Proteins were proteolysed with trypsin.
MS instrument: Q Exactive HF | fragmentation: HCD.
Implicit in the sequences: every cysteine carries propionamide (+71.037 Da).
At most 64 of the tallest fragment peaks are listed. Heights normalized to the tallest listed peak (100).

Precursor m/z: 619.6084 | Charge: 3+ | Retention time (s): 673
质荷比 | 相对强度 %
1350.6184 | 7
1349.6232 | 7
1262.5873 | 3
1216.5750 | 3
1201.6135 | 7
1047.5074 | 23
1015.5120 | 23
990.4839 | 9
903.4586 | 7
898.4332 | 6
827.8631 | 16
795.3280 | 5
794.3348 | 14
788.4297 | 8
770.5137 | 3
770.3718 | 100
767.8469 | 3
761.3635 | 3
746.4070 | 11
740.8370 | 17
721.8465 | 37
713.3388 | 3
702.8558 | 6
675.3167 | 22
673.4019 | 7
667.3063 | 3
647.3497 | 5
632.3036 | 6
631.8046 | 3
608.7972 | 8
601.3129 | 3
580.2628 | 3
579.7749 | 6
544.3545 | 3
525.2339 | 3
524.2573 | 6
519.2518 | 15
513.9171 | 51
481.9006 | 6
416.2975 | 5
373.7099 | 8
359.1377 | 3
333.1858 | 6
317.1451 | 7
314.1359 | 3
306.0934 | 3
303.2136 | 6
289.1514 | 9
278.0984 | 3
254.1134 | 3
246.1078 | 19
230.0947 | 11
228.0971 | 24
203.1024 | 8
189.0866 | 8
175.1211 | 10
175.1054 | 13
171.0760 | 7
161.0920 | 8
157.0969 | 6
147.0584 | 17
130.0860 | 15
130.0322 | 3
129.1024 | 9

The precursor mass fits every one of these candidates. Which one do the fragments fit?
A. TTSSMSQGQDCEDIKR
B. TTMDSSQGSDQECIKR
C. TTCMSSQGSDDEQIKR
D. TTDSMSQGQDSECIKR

Answer C: TTCMSSQGSDDEQIKR. b and y ions that find a matching peak: 10 for A, 5 for B, 17 for C and 5 for D.

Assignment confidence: confident
Peak assignments: [(175.12, "y1 +R"), (303.21, "y2 +K"), (416.30, "y3 +I"), (544.35, "y4 +Q"), (673.40, "y5 +E"), (788.43, "y6 +D"), (903.46, "y7 +D"), (990.48, "y8 +S"), (1047.51, "y9 +G"), (524.26, "y9 2+"), (1262.59, "y11 +SQ"), (631.80, "y11 2+"), (1349.62, "y12 +S"), (675.32, "y12 2+"), (740.84, "y13 2+ +M"), (827.86, "y14 2+ +C"), (203.10, "b2 +TT"), (579.77, "y10-NH3 2+"), (359.14, "b3-H2O"), (175.11, "a2"), (1350.62, "y12 isotope")]
Probably mixed in: TSGAPPESNPGDVKGEGTR, charge 3, m/z 619.30; its peaks: b2 189.09, b3 246.11, b4 317.15, y3 333.19, y5 519.25, y6 647.35, y10 1015.51